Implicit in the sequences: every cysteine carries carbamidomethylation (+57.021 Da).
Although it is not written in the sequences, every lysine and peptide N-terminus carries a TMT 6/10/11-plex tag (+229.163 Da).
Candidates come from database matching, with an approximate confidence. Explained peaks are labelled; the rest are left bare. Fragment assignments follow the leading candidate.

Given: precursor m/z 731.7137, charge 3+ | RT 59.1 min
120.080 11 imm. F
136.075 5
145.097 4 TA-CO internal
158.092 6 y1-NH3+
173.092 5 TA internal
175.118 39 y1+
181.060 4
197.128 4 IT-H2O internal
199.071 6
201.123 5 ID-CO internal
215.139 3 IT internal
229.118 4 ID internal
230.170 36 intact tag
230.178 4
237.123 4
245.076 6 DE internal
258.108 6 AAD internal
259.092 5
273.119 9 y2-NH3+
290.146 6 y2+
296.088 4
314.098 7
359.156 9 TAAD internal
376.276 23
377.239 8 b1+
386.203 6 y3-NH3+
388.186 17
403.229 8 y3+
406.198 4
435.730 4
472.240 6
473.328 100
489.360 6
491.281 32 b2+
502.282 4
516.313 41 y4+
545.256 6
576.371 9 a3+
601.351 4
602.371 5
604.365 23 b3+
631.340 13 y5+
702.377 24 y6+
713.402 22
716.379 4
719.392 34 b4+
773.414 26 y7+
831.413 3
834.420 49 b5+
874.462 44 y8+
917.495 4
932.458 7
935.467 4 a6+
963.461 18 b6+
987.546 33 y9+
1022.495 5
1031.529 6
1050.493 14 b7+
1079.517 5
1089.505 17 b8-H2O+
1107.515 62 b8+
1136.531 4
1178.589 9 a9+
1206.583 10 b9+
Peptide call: FNIDDESGVITAADILDR, high, 99%
Modified residues: only the fixed ones
Formula: C92[13C]4H154N23[15N]O34
Calculated monoisotopic mass: 2192.1164 Da
Error: +1.3 ppm
Intensity explained: 70%
Cleavages seen: 17 of 17
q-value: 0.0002
Protein's organism: Rattus norvegicus
Residues whose order the peaks leave open: none
Another precursor seems to contribute: GTGGVDTAAVGGVFDVSNADR [z=3] - b4+ 502.282, b5+ 601.351, b6+ 716.379, y9+ 1022.495, y10+ 1079.517, y11+ 1136.531

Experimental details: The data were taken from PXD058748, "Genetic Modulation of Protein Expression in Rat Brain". organism=Rattus norvegicus. Experimental condition: material: whole brain. The digestion used trypsin. Precursors were fragmented using HCD; instrument: Orbitrap Fusion.